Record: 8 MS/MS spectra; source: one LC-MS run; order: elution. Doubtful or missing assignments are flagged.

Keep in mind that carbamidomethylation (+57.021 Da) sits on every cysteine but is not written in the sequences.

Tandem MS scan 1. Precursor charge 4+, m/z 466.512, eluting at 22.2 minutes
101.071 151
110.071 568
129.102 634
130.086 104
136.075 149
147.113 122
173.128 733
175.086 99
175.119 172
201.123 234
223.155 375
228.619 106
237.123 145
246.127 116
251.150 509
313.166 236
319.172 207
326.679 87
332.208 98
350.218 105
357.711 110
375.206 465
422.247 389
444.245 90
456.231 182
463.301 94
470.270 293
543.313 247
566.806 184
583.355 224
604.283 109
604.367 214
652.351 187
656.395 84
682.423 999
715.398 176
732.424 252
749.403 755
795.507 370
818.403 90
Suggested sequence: KDSLVLQW[Oxidation]KPPVHSGR, probability 70%
Fragment annotation: {"101.071": "imm(Q)", "110.071": "imm(H)", "175.119": "y1", "228.619": "y4^2", "319.172": "y3", "326.679": "y6^2", "375.206": "y7^2", "444.245": "b4", "456.231": "y4", "543.313": "b5", "652.351": "y6", "656.395": "b6", "749.403": "y7"}

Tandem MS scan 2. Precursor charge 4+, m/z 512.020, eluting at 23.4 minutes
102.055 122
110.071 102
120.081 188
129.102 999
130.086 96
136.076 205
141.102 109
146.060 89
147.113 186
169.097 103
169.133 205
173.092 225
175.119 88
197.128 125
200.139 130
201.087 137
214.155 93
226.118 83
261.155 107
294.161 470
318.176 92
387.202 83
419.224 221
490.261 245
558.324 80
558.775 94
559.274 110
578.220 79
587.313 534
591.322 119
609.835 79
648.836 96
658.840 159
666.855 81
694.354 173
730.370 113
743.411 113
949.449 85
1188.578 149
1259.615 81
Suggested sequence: AKPVW[Trp->Kynurenin]YAGRDPAAAPATGNK, probability 85%
Protein: 2-oxoglutarate dehydrogenase complex component E1 (OGDH, Q02218)
Fragment annotation: {"129.102": "y1-18", "130.086": "y1-17", "136.076": "imm(Y)", "141.102": "PA-28 internal", "147.113": "y1", "169.097": "PA internal", "169.133": "PV-28 internal", "173.092": "AT internal", "197.128": "PV internal", "200.139": "b2", "261.155": "y2", "294.161": "y6^2", "318.176": "y3", "387.202": "PVW[Trp->Kynurenin] internal", "419.224": "y4", "490.261": "y5", "587.313": "y6", "648.836": "y14^2", "658.840": "b12^2", "694.354": "b13^2", "730.370": "y15^2"}

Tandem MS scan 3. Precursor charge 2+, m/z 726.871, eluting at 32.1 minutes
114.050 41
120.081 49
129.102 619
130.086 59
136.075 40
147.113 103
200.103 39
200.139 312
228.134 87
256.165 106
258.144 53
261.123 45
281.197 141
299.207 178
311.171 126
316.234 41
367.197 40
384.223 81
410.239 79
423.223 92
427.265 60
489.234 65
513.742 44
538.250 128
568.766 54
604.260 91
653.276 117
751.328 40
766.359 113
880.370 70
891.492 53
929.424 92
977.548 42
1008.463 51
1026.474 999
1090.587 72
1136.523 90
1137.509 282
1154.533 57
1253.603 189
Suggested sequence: AKVQPYLDDFQ[Deamidated]K, probability 98%
Protein: Apolipoprotein A-I (APOA1, P02647)
Fragment annotation: {"120.081": "imm(F)", "129.102": "y1-18", "130.086": "y1-17", "136.075": "imm(Y)", "147.113": "y1", "200.139": "b2", "228.134": "VQ internal", "258.144": "y2-18", "261.123": "PY internal", "281.197": "b3-18", "299.207": "b3", "410.239": "b4-17", "423.223": "y3", "427.265": "b4", "489.234": "PYLD internal", "513.742": "y8^2", "538.250": "y4", "568.766": "y9-18^2", "604.260": "PYLDD internal", "653.276": "y5", "751.328": "PYLDDF internal", "766.359": "y6", "929.424": "y7", "1008.463": "y8-18", "1026.474": "y8", "1136.523": "y9-18", "1137.509": "y9-17", "1154.533": "y9", "1253.603": "y10"}

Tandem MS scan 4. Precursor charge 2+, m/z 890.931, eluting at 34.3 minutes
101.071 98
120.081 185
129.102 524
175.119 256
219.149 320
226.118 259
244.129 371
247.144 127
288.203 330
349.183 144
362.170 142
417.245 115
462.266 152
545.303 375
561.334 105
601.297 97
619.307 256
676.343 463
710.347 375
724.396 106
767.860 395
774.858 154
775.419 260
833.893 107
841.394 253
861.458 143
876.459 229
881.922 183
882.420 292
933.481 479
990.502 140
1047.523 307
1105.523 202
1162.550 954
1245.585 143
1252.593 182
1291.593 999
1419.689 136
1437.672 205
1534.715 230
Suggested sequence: VFDKES[Formyl]NGTVMGAELR, probability 90%
Protein: Myosin light chain 4 (MYL4, P12829)
Fragment annotation: {"120.081": "imm(F)", "175.119": "y1", "219.149": "a2", "244.129": "DK internal", "247.144": "b2", "288.203": "y2", "362.170": "b3", "417.245": "y3", "545.303": "y5", "601.297": "b5-18", "619.307": "b5", "676.343": "y6", "710.347": "y13^2", "767.860": "y14^2", "775.419": "y7", "841.394": "y15^2", "876.459": "y8", "881.922": "precursor-18^2", "882.420": "precursor-17^2", "933.481": "y9", "1047.523": "y10", "1105.523": "b10", "1162.550": "y11", "1291.593": "y12", "1419.689": "y13", "1534.715": "y14"}

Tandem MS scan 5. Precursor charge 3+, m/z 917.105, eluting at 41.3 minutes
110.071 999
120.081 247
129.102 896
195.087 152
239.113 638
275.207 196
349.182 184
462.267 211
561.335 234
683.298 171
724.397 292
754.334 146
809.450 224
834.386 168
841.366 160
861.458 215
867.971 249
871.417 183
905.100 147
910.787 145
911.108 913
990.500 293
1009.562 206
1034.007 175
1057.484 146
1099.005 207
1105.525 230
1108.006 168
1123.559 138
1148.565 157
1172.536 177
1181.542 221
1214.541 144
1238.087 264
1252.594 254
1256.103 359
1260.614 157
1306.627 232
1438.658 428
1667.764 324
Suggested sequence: HTTDLDASKITQGQ[Deamidated]FDEHYVLSSR, probability 95%
Protein: Creatine kinase S-type, mitochondrial (CKMT2, P17540)
Fragment annotation: {"110.071": "imm(H)", "120.081": "imm(F)", "239.113": "b2", "349.182": "y3", "462.267": "y4", "561.335": "y5", "683.298": "b6", "724.397": "y6", "754.334": "b7", "834.386": "y14^2", "841.366": "b8", "861.458": "y7", "871.417": "y23^3", "911.108": "precursor-18^3", "990.500": "y8", "1034.007": "y18^2", "1105.525": "y9", "1252.594": "y10", "1256.103": "y22^2", "1306.627": "y23^2", "1438.658": "y12", "1667.764": "y14"}

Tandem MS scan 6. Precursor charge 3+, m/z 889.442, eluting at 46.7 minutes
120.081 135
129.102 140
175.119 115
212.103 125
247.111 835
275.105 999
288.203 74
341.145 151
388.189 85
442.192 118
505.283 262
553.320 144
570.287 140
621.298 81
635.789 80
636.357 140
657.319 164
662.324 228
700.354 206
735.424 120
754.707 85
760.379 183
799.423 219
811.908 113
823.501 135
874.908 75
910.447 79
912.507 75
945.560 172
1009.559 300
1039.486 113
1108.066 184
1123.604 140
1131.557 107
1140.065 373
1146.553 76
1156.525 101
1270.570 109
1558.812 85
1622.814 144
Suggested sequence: unknown

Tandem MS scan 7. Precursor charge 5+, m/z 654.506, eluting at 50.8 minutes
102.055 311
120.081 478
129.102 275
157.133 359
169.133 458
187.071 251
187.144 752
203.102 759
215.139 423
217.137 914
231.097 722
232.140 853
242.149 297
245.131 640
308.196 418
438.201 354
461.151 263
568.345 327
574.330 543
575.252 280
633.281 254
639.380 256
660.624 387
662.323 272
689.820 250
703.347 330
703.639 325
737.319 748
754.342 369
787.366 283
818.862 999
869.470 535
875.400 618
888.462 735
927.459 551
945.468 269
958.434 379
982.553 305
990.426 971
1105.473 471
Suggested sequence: IMLQATGETITEDDIEELM[Oxidation]KDGDKNNDGR via the M+1 peak, probability 99%
Protein: Troponin C, slow skeletal and cardiac muscles (TNNC1, P63316)
Fragment annotation: {"102.055": "imm(E)", "187.071": "GE internal", "187.144": "TI-28 internal", "203.102": "ET-28 internal", "215.139": "TI internal", "217.137": "a2", "231.097": "ET internal", "232.140": "y2", "242.149": "LQ internal", "245.131": "b2", "438.201": "y8^2", "461.151": "TEDD internal", "575.252": "y5", "633.281": "y11^2", "660.624": "y17^3", "689.820": "y12^2", "703.347": "y6", "703.639": "y18^3", "737.319": "y19^3", "754.342": "y13^2", "818.862": "y14^2", "875.400": "y8", "927.459": "b9-18", "945.468": "b9", "990.426": "y9", "1105.473": "y19^2"}

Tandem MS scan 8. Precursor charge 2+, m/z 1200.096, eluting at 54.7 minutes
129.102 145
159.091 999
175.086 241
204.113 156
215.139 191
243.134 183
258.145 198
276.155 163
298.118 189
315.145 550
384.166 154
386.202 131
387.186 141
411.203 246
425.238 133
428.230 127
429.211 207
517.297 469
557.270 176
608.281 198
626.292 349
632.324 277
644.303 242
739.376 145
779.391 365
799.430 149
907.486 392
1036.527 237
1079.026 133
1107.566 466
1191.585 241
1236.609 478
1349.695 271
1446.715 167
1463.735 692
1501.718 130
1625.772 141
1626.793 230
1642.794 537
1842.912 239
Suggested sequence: not identified

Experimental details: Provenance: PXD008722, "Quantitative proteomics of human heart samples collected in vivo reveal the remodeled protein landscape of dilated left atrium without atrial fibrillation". Biological source: Homo sapiens. Experimental condition: material: right atrium biopsy; clinical group: mitral valve regurgitation; fraction: 9. The protein sample was treated with trypsin for digestion. Mass spectrometer Q Exactive, fragmentation HCD.